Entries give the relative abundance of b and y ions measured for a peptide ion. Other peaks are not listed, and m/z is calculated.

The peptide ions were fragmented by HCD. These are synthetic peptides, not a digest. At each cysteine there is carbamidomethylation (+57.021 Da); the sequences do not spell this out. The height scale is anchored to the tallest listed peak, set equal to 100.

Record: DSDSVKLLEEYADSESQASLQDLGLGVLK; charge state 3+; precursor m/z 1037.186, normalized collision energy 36
147.113 43 y1
203.066 45 b2
260.197 84 y2
318.093 18 b3
359.265 19 y3
405.125 40 b4
416.287 96 y4
494.253 4 b9²⁺
504.194 33 b5
529.371 33 y5
558.775 8 b10²⁺
586.392 100 y6
632.289 14 b6
699.476 62 y7
745.373 68 b7
814.503 54 y8
858.457 39 b8
942.562 42 y9
987.499 27 b9
1055.646 28 y10
1116.542 49 b10
1142.678 56 y11
1213.715 39 y12
1279.605 10 b11
1341.774 5 y13
1350.642 7 b12
1428.806 10 y14
1465.669 12 b13
1768.776 2 b16

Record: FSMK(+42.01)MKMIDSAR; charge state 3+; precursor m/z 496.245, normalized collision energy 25
235.108 12 b2
281.153 1 y5²⁺
333.188 7 y3
346.673 2 y6²⁺
410.721 3 y7²⁺
448.215 17 y4
463.718 2 b7²⁺
476.241 7 y8²⁺
536.254 3 b4
561.299 32 y5
626.814 75 y10²⁺
667.294 2 b5
670.330 100 y11²⁺
692.340 10 y6
795.389 2 b6
820.435 3 y7
926.430 4 b7
951.475 4 y8

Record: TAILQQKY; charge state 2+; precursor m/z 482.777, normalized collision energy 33
173.092 100 b2
182.081 13 y1
286.176 34 b3
310.176 35 y2
340.192 3 y5²⁺
396.734 4 y6²⁺
399.260 4 b4
438.235 25 y3
527.319 2 b5
566.293 25 y4
679.377 67 y5
792.461 44 y6
863.499 9 y7

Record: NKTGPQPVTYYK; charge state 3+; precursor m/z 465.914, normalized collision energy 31
147.113 16 y1
237.123 8 y3²⁺
243.145 14 b2
249.637 15 b5²⁺
310.176 37 y2
313.666 7 b6²⁺
344.193 6 b3
362.193 3 b7²⁺
385.708 32 y6²⁺
401.214 36 b4
462.251 4 b9²⁺
473.239 23 y3
498.267 16 b5
574.287 63 y4
625.314 3 b11²⁺
626.326 20 b6
641.346 4 y11²⁺
673.356 18 y5
770.408 100 y6

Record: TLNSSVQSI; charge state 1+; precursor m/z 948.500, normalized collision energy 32
132.102 14 y1
215.139 58 b2
219.134 5 y2
329.182 100 b3
347.193 20 y3
416.214 26 b4
446.261 3 y4
503.246 14 b5
602.314 11 b6
730.373 4 b7
817.405 3 b8

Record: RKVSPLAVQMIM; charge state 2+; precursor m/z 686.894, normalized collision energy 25
150.058 3 y1
263.142 11 y2
376.742 2 b7²⁺
384.272 3 b3
394.183 5 y3
426.277 5 b8²⁺
471.304 3 b4
490.306 50 b9²⁺
522.241 6 y4
555.826 100 b10²⁺
612.368 70 b11²⁺
681.441 4 b6
752.478 7 b7
851.546 14 b8
902.484 1 y8
979.605 12 b9
1110.645 13 b10